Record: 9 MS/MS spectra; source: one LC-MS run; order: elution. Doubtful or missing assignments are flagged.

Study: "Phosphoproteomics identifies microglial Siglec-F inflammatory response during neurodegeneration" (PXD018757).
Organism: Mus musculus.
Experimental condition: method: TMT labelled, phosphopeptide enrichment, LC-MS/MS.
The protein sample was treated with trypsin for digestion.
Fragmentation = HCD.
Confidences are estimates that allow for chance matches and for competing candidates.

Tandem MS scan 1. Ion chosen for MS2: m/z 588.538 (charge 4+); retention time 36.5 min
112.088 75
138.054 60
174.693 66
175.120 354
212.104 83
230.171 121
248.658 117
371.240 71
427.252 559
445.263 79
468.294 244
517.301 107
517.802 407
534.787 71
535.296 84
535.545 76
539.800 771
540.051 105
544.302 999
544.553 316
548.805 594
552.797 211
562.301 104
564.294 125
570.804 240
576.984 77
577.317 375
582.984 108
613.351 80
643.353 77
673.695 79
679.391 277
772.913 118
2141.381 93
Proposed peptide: [TMT6plex]-GGTPAGSTRGS[Phospho]PT[Phospho]RPNPPVR
Match confidence: very low
Runners-up: [TMT6plex]-GGTPAGS[Phospho]TRGS[Phospho]PTRPNPPVR [very low]; [TMT6plex]-GGTPAGST[Phospho]RGS[Phospho]PTRPNPPVR [very low]; [TMT6plex]-GGTPAGS[Phospho]TRGSPT[Phospho]RPNPPVR [very low]
Neutral mass: 2350.123 Da
Peaks accounted for (first sequence): 112.09 [imm. R-NH3], 175.12 [y1], 230.17 [tag ion], 371.24 [y3], 427.25 [b3-H2O], 445.26 [b3], 468.29 [y4], 570.80 [b11-H3PO4 2+], 613.35 [b5], 679.39 [y6]

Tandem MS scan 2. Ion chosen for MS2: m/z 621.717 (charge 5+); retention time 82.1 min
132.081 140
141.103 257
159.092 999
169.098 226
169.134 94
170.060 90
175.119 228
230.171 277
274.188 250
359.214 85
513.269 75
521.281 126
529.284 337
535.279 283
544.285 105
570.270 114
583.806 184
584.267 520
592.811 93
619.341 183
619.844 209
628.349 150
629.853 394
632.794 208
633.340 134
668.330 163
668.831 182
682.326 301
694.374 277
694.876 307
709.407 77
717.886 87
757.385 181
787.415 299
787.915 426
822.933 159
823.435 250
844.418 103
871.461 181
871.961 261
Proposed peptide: [TMT6plex]-ETS[Phospho]PTRGEPVPAWEGK[TMT6plex]SPEQEVR
Match confidence: medium
Runners-up: [TMT6plex]-ET[Phospho]SPTRGEPVPAWEGK[TMT6plex]SPEQEVR [very low]
Neutral mass: 3103.549 Da
Peaks accounted for (first sequence): 141.10 [int(PA-CO)], 159.09 [imm. W], 169.10 [int(PA)], 175.12 [y1], 230.17 [tag ion], 274.19 [y2], 359.21 [b1], 529.28 [b3-H3PO4], 535.28 [b8-H3PO4 2+], 583.81 [b9-H3PO4 2+], 584.27 [b8 2+], 629.85 [y9 2+], 632.79 [b9 2+], 633.34 [b10-H3PO4 2+], 682.33 [b10 2+], 694.37 [y10 2+], 694.88 [y10 2+ M+1], 757.39 [y6], 787.42 [y11 2+], 787.92 [y11 2+ M+1], 822.93 [y12 2+], 823.44 [y12 2+ M+1], 844.42 [y7], 871.46 [y13 2+], 871.96 [y13 2+ M+1]

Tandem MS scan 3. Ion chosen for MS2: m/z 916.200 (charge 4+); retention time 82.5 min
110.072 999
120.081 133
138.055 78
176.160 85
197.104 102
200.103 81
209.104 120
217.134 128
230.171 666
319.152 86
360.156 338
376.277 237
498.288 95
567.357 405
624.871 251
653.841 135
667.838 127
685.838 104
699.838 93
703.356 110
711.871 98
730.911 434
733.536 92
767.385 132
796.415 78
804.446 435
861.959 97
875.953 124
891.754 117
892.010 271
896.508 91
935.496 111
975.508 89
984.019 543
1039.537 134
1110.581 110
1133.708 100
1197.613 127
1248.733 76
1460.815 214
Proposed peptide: [TMT6plex]-M[Oxidation]GQAGS[Phospho]TISNSHAQPFDFPDDSQNAK[TMT6plex]K[TMT6plex]
Match confidence: low
Runners-up: [TMT6plex]-M[Oxidation]GQAGST[Phospho]ISNSHAQPFDFPDDSQNAK[TMT6plex]K[TMT6plex] [very low]; [TMT6plex]-M[Oxidation]GQAGSTISNS[Phospho]HAQPFDFPDDSQNAK[TMT6plex]K[TMT6plex] [very low]; [TMT6plex]-M[Oxidation]GQAGSTIS[Phospho]NSHAQPFDFPDDSQNAK[TMT6plex]K[TMT6plex] [very low]
Neutral mass: 3660.771 Da
Peaks accounted for (first sequence): 110.07 [imm. H], 120.08 [imm. F], 200.10 [int(QA)], 209.10 [int(HA)], 230.17 [tag ion], 360.16 [int(PFD)], 376.28 [y1], 498.29 [b3-CH4SO], 567.36 [y6 2+], 624.87 [y7 2+], 699.84 [b12-H3PO4 2+], 730.91 [y9 2+], 733.54 [y2], 804.45 [y10 2+], 861.96 [y11 2+], 935.50 [y12 2+], 975.51 [y13-NH3 2+], 984.02 [y13 2+], 1039.54 [y14-NH3 2+], 1133.71 [y6], 1248.73 [y7], 1460.82 [y9]

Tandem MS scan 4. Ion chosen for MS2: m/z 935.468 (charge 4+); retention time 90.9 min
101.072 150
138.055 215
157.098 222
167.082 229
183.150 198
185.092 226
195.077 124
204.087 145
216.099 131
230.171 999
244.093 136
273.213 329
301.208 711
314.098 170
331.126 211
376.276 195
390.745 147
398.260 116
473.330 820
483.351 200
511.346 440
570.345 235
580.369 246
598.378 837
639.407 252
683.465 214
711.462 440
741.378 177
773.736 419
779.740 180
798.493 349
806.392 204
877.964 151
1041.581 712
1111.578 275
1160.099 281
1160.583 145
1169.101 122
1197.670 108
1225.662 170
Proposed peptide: [TMT6plex]-APISLSQDPSPPLNGSTTSC[Carbamidomethyl]GPDRRT[Phospho]PS[Phospho]PK[TMT6plex]
Match confidence: very low
Runners-up: [TMT6plex]-APISLSQDPSPPLNGS[Phospho]TTSC[Carbamidomethyl]GPDRRTPS[Phospho]PK[TMT6plex] [very low]; [TMT6plex]-APISLSQDPSPPLNGSTTS[Phospho]C[Carbamidomethyl]GPDRRTPS[Phospho]PK[TMT6plex] [very low]; [TMT6plex]-APISLSQDPSPPLNGSTT[Phospho]SC[Carbamidomethyl]GPDRRTPS[Phospho]PK[TMT6plex] [very low]
Neutral mass: 3737.843 Da
Peaks accounted for (first sequence): 101.07 [imm. Q], 157.10 [int(PS-CO)], 167.08 [int(PS-H2O)], 185.09 [int(PS)], 216.10 [int(SQ)], 230.17 [tag ion], 244.09 [int(QD)], 273.21 [a1], 301.21 [b1], 331.13 [int(SQD)], 376.28 [y1], 398.26 [b2], 473.33 [y2], 483.35 [a3], 511.35 [b3], 580.37 [b4-H2O], 598.38 [b4], 639.41 [y4-H3PO4], 683.47 [a5], 711.46 [b5], 798.49 [b6], 1041.58 [b8], 1197.67 [a10], 1225.66 [b10]

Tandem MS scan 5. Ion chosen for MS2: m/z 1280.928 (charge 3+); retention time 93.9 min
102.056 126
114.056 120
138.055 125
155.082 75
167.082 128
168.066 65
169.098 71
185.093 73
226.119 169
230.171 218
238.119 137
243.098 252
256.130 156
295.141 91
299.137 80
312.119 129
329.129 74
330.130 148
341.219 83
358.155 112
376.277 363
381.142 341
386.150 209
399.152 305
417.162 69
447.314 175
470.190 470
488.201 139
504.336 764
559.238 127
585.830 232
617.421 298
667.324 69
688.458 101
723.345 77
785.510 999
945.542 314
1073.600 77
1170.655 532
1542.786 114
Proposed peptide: [Acetyl]-AESSAATQS[Phospho]PSVSSSSSGAEPSALGGGGGSPGAC[Carbamidomethyl]PALGAK[TMT6plex]
Match confidence: medium
Runners-up: [Acetyl]-AESSAATQSPS[Phospho]VSSSSSGAEPSALGGGGGSPGAC[Carbamidomethyl]PALGAK[TMT6plex] [very low]
Neutral mass: 3839.762 Da
Peaks accounted for (first sequence): 102.06 [imm. E], 114.06 [b1], 155.08 [int(PG)], 167.08 [int(PS-H2O)], 169.10 [int(PA)], 185.09 [int(PS)], 226.12 [int(PGA)], 230.17 [tag ion], 238.12 [int(PSA-H2O)], 243.10 [b2], 256.13 [int(PSA)], 299.14 [int(GGSP)], 312.12 [b3-H2O], 329.13 [int(AC[Carbamidomethyl]P)], 330.13 [b3], 376.28 [y1], 386.15 [int(PGAC[Carbamidomethyl])], 399.15 [b4-H2O], 417.16 [b4], 447.31 [y2], 470.19 [b5-H2O], 488.20 [b5], 504.34 [y3], 559.24 [b6], 585.83 [y10 2+], 617.42 [y4], 688.46 [y5], 785.51 [y6], 945.54 [y7], 1073.60 [y9], 1170.66 [y10], 1542.79 [y16]

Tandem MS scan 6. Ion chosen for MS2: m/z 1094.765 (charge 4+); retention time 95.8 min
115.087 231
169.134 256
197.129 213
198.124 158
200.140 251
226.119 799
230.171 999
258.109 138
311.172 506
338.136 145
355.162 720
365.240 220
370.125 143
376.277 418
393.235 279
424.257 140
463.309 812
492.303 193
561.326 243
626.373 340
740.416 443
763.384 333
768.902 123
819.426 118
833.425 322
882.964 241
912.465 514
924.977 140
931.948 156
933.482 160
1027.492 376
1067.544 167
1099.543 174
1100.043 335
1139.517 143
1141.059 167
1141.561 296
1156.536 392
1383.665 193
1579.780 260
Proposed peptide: [TMT6plex]-YVS[Phospho]SDGTEK[TMT6plex]EEVTM[Oxidation]QGM[Oxidation]PQEPVNIEDGDNYSK[TMT6plex]
Match confidence: medium
Runners-up: [TMT6plex]-YVSS[Phospho]DGTEK[TMT6plex]EEVTM[Oxidation]QGM[Oxidation]PQEPVNIEDGDNYSK[TMT6plex] [very low]
Neutral mass: 4375.031 Da
Peaks accounted for (first sequence): 169.13 [int(PV-CO)], 197.13 [int(PV)], 198.12 [int(PQ-CO)], 226.12 [int(PQ)], 230.17 [tag ion], 258.11 [int(QE)], 311.17 [int(PVN)], 355.16 [int(PQE)], 365.24 [a1], 376.28 [y1], 393.24 [b1], 424.26 [int(PVNI)], 463.31 [y2], 492.30 [b2], 561.33 [b3-H3PO4], 626.37 [y3], 740.42 [y4], 763.38 [b5-H3PO4], 768.90 [b10-H3PO4 2+], 833.43 [b11-H3PO4 2+], 882.96 [b12-H3PO4 2+], 912.47 [y6], 931.95 [b12 2+], 933.48 [b13-H3PO4 2+], 1027.49 [y7], 1099.54 [b16-H3PO4 2+], 1100.04 [b16-H3PO4 2+ M+1], 1139.52 [y8-NH3], 1156.54 [y8], 1383.67 [y10], 1579.78 [y12]

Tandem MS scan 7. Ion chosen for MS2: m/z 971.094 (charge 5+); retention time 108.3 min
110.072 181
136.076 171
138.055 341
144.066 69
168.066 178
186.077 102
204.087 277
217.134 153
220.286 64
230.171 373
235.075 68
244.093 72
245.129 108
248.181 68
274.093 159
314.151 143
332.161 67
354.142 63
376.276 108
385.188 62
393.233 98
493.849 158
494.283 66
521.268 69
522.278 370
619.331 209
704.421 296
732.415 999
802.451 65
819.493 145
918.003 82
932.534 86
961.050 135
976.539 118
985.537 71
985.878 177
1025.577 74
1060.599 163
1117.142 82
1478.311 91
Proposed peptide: [TMT6plex]-YEPIPFSASM[Oxidation]NESTPTGITDHIAQGPEPNLEES[Phospho]PK[TMT6plex]RK[TMT6plex]
Match confidence: fairly high
PTMs: a TMT 6/10/11-plex tag on the N-terminus, oxidation on M10, phosphorylation on S33, a TMT 6/10/11-plex tag on K35 and a TMT 6/10/11-plex tag on K37; Bonds covered: 7 of 36; Neutral mass: 4850.434 Da
Peaks accounted for: 110.07 [imm. H], 136.08 [imm. Y], 217.13 [int(PF-CO)], 230.17 [tag ion], 235.08 [int(SM[Oxidation])], 244.09 [int(NE)], 245.13 [int(PF)], 314.15 [int(PFS-H2O)], 332.16 [int(PFS)], 354.14 [int(TDH)], 376.28 [y1], 393.23 [b1], 493.85 [y4 2+], 494.28 [a2], 522.28 [b2], 619.33 [b3], 704.42 [a4], 732.42 [b4], 819.49 [y10-H3PO4 2+], 932.53 [y12-H3PO4 2+], 961.05 [y13-H3PO4 2+], 976.54 [b6], 1060.60 [y15-H3PO4 2+], 1117.14 [y16-H3PO4 2+]

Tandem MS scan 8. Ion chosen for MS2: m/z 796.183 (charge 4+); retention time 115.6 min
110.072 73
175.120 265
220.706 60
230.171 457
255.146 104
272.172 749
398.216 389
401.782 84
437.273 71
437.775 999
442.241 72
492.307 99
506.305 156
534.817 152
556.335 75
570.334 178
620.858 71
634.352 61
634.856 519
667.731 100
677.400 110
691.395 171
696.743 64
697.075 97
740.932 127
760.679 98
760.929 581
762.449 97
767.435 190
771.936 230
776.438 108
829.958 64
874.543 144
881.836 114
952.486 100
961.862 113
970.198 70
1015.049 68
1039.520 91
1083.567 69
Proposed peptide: [TMT6plex]-AK[TMT6plex]TDHGAEIVYK[TMT6plex]SPVVSGDTS[Phospho]PR
Match confidence: fairly high
Runners-up: [TMT6plex]-AK[TMT6plex]TDHGAEIVYK[TMT6plex]SPVVSGDT[Phospho]SPR [very low]
PTMs: a TMT 6/10/11-plex tag on the N-terminus, a TMT 6/10/11-plex tag on K2, a TMT 6/10/11-plex tag on K12 and phosphorylation on S21; Bonds covered: 11 of 22; Neutral mass: 3180.703 Da
Peaks accounted for (first sequence): 110.07 [imm. H], 175.12 [y1], 230.17 [tag ion], 255.15 [y2-NH3], 272.17 [y2], 437.78 [b4 2+], 442.24 [y4-H3PO4], 506.31 [b5 2+], 534.82 [b6 2+], 570.33 [b7 2+], 634.86 [b8 2+], 667.73 [b12 3+], 691.40 [b9 2+], 696.74 [b13 3+], 697.08 [b13 3+ M+1], 740.93 [b10 2+], 874.54 [b4]

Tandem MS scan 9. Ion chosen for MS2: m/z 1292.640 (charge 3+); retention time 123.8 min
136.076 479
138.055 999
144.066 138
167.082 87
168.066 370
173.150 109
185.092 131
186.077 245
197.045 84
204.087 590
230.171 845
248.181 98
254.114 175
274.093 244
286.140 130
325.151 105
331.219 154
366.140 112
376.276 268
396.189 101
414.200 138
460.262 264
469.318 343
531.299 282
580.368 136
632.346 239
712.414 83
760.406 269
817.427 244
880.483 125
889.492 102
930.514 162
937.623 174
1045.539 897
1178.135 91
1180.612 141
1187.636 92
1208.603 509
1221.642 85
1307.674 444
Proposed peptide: [TMT6plex]-TEATQGLDYVPSAGTIS[Phospho]PTSS[Phospho]LEEDK[TMT6plex]GFK[TMT6plex]
Match confidence: very low
Runners-up: [TMT6plex]-TEATQGLDYVPSAGTIS[Phospho]PTS[Phospho]SLEEDK[TMT6plex]GFK[TMT6plex] [very low]; [TMT6plex]-TEATQGLDYVPSAGTIS[Phospho]PT[Phospho]SSLEEDK[TMT6plex]GFK[TMT6plex] [very low]; [TMT6plex]-TEATQGLDYVPS[Phospho]AGTISPTSS[Phospho]LEEDK[TMT6plex]GFK[TMT6plex] [very low]
Neutral mass: 3874.898 Da
Peaks accounted for (first sequence): 136.08 [imm. Y], 167.08 [int(PS-H2O)], 185.09 [int(PS)], 230.17 [tag ion], 286.14 [int(GLD)], 331.22 [b1], 376.28 [y1], 414.20 [int(QGLD)], 460.26 [b2], 469.32 [y4 2+], 531.30 [b3], 580.37 [y3], 632.35 [b4], 712.41 [y8 2+], 760.41 [b5], 817.43 [b6], 889.49 [y12-H3PO4 2+], 930.51 [b7], 937.62 [y4], 1045.54 [b8], 1180.61 [a9], 1208.60 [b9], 1307.67 [b10]